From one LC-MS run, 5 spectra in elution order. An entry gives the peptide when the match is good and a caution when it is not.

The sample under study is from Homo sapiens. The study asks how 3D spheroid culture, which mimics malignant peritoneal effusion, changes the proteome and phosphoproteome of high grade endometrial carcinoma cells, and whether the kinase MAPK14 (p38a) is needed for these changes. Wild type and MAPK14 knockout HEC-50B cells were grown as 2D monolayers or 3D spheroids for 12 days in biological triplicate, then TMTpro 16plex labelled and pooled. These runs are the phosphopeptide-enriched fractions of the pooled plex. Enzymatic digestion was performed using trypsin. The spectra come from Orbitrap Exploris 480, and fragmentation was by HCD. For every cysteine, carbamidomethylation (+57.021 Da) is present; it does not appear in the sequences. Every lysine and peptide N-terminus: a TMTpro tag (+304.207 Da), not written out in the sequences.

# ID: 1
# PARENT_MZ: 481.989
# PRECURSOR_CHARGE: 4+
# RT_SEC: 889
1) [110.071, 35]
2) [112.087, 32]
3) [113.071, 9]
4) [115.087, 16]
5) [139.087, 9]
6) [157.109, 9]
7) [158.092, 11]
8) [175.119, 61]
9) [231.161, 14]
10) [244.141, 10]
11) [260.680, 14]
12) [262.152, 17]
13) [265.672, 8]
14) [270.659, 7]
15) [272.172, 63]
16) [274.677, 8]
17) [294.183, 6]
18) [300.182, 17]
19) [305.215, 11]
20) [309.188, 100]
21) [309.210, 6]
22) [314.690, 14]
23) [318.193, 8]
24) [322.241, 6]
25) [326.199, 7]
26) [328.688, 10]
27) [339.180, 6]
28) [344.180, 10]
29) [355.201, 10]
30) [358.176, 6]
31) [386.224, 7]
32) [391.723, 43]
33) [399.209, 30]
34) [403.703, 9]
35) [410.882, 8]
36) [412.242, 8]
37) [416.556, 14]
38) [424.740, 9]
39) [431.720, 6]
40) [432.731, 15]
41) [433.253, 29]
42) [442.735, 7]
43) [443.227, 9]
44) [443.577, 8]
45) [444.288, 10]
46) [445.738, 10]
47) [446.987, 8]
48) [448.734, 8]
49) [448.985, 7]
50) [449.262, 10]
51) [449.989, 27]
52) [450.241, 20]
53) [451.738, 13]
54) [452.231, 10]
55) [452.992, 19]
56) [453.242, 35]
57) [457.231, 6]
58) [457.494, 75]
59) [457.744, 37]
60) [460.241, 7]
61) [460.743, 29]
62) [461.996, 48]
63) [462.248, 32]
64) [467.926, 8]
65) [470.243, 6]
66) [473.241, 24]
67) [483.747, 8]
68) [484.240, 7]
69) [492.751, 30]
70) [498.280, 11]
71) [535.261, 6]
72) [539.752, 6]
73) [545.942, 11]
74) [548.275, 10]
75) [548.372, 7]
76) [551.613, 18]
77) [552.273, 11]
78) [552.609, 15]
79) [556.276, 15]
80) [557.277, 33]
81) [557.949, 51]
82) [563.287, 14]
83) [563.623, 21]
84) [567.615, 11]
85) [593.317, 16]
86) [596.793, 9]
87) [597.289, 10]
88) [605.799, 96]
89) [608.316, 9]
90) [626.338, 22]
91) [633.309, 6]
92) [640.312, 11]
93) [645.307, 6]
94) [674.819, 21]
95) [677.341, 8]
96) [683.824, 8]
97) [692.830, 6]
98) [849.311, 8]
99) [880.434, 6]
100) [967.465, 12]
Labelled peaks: 175.12 is y1; 262.15 is y2; 399.21 is y3; 498.28 is y4; 626.34 is y5; 391.72 is y6^2; 492.75 is y8^2; 557.28 is y9^2; 605.80 is y10^2; 231.16 is b1^2; 274.68 is b2^2; 358.18 is b3^2; 157.11 is y1-H2O; 158.09 is y1-NH3; 244.14 is y2-H2O; 880.43 is y7-NH3; 967.47 is y8-NH3; 483.75 is y8-H2O^2; 484.24 is y8-NH3^2; 548.28 is y9-H2O^2; 596.79 is y10-H2O^2; 597.29 is y10-NH3^2; 640.31 is y11-H3PO4^2; 683.82 is y12-H3PO4^2; 265.67 is b2-H2O^2; 309.19 is b3-H3PO4^2; 457.49 is p-H3PO4^4; 110.07 is H immonium; 112.09 is R-NH3 immonium; 305.22 is whole tag; 457.74 is p-H3PO4^4 iso1
Interpretation: RSS(+79.97)PESDRQVHSR
Certainty: highly likely, 95%
Other candidates: RS(+79.97)SPESDRQVHSR, less likely, 5%
The doubt is over which residue is modified.
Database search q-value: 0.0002 | Organism: Homo sapiens

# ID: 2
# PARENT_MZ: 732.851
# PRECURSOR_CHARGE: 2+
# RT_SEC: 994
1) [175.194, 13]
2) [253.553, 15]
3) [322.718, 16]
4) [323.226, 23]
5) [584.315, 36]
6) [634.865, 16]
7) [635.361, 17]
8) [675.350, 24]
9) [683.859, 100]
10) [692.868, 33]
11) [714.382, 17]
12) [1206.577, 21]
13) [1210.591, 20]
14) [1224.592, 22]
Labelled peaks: 584.32 is y5; 714.38 is b4; 683.86 is p-H3PO4^2
Interpretation: TNGHS(+79.97)PSQPR
Certainty: about even, 60%

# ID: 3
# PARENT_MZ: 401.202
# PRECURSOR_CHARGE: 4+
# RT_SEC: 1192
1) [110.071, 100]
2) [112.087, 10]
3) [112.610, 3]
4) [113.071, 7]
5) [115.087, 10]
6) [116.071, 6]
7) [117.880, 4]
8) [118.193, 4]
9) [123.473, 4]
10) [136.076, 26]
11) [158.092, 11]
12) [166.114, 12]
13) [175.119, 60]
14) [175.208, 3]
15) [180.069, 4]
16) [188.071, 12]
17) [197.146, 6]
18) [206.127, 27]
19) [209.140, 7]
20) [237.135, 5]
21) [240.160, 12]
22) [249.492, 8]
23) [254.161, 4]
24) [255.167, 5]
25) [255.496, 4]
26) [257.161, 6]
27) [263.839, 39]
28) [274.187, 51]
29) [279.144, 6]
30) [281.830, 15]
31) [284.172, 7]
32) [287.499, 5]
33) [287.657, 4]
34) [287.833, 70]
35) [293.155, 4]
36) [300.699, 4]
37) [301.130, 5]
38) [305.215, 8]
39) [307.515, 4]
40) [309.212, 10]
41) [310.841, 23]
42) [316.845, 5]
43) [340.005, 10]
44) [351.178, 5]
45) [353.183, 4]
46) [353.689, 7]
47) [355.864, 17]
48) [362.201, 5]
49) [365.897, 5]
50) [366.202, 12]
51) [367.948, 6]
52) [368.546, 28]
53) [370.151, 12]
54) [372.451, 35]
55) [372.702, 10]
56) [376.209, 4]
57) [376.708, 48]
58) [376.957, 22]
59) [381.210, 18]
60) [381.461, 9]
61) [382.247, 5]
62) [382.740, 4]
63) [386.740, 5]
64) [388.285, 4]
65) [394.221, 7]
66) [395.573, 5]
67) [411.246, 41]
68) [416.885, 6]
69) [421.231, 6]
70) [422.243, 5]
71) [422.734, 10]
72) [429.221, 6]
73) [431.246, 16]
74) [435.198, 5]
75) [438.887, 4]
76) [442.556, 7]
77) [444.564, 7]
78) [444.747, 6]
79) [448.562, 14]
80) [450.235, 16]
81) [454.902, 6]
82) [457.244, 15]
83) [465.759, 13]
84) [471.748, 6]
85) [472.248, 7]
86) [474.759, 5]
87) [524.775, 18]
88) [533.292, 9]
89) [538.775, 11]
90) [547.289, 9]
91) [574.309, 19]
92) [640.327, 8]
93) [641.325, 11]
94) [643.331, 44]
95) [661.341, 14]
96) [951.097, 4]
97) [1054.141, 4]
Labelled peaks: 175.12 is y1; 274.19 is y2; 411.25 is y3; 206.13 is y3^2; 574.31 is y4; 287.66 is y4^2; 309.21 is b2^2; 249.49 is b3^3; 431.25 is b4^2; 287.83 is b4^3; 158.09 is y1-NH3; 257.16 is y2-NH3; 394.22 is y3-NH3; 279.14 is y4-NH3^2; 643.33 is y5-H3PO4; 300.70 is b2-NH3^2; 422.24 is b4-H2O^2; 422.73 is b4-NH3^2; 465.76 is b5-H3PO4^2; 547.29 is b6-H3PO4^2; 376.71 is p-H3PO4^4; 209.14 is HV-CO internal; 237.14 is HV internal; 301.13 is YH internal; 110.07 is H immonium; 112.09 is R-NH3 immonium; 136.08 is Y immonium; 305.22 is whole tag; 376.96 is p-H3PO4^4 iso1
Interpretation: RREDS(+79.97)YHVR
Certainty: almost certain, 99%
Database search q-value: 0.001 | Organism: Homo sapiens

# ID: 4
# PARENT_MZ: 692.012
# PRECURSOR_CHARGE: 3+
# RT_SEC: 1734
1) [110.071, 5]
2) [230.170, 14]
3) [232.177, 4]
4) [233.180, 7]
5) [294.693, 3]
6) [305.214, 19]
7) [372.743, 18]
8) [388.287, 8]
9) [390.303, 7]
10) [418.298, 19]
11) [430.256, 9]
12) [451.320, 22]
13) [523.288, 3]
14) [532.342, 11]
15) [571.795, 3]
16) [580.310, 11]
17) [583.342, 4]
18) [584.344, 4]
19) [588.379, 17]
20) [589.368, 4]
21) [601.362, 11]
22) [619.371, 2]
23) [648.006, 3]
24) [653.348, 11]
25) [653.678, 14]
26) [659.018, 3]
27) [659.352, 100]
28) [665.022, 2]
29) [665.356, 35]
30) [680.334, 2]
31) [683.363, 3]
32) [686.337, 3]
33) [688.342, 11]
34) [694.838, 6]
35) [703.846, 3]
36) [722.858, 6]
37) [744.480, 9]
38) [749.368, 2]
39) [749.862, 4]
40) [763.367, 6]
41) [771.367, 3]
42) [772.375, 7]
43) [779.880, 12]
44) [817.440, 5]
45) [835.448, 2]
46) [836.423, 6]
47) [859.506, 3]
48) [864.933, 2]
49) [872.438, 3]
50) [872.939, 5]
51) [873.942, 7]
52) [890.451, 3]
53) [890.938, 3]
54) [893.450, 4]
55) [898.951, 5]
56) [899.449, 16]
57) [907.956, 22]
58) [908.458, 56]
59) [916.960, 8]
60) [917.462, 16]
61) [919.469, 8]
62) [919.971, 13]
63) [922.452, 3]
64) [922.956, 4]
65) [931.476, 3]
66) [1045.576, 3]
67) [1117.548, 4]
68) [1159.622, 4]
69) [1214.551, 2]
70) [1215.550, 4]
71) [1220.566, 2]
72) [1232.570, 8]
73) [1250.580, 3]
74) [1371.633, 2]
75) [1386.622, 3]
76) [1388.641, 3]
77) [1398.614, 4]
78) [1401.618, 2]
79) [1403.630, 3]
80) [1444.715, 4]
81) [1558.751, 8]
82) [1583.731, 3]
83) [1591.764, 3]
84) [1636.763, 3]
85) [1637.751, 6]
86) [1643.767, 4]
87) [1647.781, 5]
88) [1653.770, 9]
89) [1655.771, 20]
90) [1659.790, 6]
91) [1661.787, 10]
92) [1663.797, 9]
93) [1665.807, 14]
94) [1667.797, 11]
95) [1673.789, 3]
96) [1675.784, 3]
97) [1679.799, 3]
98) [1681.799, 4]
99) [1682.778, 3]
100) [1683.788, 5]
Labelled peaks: 451.32 is y1; 588.38 is y2; 294.69 is y2^2; 744.48 is y3; 372.74 is y3^2; 859.51 is y4; 430.26 is y4^2; 1045.58 is y6; 523.29 is y6^2; 1159.62 is y7; 580.31 is y7^2; 418.30 is b1; 532.34 is b2; 619.37 is b3; 571.80 is y7-NH3^2; 1444.72 is y10-H3PO4; 722.86 is y10-H3PO4^2; 1558.75 is y11-H3PO4; 779.88 is y11-H3PO4^2; 601.36 is b3-H2O; 817.44 is b5-H3PO4; 931.48 is b6-H3PO4; 1117.55 is b8-H3PO4; 1232.57 is b9-H3PO4; 694.84 is b10-H3PO4^2; 763.37 is b11-H3PO4^2; 390.30 is a1; 659.35 is p-H3PO4^3; 686.34 is p-NH3^3; 110.07 is H immonium; 305.21 is whole tag
Interpretation: LNSS(+79.97)ENGEDRHK
Certainty: about even, 50%
Other candidates: LNS(+79.97)SENGEDRHK, about even, 50%
The doubt is over which residue is modified.
Organism: Homo sapiens

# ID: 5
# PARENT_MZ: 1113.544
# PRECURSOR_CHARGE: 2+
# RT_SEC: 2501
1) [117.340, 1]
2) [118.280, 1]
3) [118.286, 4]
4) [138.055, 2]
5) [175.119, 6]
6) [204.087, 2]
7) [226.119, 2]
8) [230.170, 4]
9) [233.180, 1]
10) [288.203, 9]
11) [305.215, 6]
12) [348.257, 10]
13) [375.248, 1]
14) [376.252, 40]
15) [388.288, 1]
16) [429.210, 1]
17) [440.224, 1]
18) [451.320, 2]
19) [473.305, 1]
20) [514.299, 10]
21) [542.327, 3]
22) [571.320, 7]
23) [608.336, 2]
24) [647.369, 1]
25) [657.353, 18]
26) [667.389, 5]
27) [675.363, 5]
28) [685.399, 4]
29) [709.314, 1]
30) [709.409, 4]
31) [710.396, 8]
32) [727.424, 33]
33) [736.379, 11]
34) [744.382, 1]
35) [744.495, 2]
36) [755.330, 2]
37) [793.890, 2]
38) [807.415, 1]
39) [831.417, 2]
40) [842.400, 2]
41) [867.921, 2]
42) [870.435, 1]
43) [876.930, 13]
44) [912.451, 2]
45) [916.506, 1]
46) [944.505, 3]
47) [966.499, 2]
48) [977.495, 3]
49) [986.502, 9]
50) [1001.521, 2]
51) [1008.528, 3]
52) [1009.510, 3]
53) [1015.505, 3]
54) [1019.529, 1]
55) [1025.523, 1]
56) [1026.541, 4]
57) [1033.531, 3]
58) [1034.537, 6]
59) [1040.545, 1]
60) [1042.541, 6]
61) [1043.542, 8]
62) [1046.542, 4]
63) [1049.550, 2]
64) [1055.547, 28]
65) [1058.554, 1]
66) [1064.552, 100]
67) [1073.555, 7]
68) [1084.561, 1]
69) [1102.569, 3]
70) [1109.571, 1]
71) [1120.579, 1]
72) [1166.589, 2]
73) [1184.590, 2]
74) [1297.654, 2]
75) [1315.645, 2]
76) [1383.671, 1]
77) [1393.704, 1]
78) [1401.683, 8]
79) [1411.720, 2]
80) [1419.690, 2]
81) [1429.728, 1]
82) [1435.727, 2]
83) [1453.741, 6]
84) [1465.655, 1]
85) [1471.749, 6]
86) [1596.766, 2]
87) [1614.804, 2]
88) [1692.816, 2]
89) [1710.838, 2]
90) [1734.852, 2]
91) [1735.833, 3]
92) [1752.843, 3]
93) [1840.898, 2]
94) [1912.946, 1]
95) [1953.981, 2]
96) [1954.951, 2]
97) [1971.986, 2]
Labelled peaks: 175.12 is y1; 288.20 is y2; 514.30 is y4; 727.42 is y6; 1026.54 is y9; 1471.75 is y14; 736.38 is y14^2; 793.89 is y15^2; 376.25 is b1; 473.31 is b2; 755.33 is b4; 709.41 is y6-H2O; 710.40 is y6-NH3; 912.45 is y8-NH3; 1008.53 is y9-H2O; 1009.51 is y9-NH3; 1109.57 is y10-H2O; 1166.59 is y11-H2O; 1453.74 is y14-H2O; 1752.84 is y17-H3PO4; 876.93 is y17-H3PO4^2; 542.33 is b3-H3PO4; 657.35 is b4-H3PO4; 744.38 is b5-H3PO4; 831.42 is b6-H3PO4; 944.51 is b7-H3PO4; 1001.52 is b8-H3PO4; 1102.57 is b9-H3PO4; 1401.68 is b12-H3PO4; 1614.80 is b14-H3PO4; 1840.90 is b16-H3PO4; 1953.98 is b17-H3PO4; 977.50 is b17-H3PO4^2; 348.26 is a1; 1064.55 is p-H3PO4^2; 440.22 is GRPE internal; 305.22 is whole tag
Interpretation: APS(+79.97)DSSLGTPSDGRPELR
Certainty: highly likely, 95%
Organism: Homo sapiens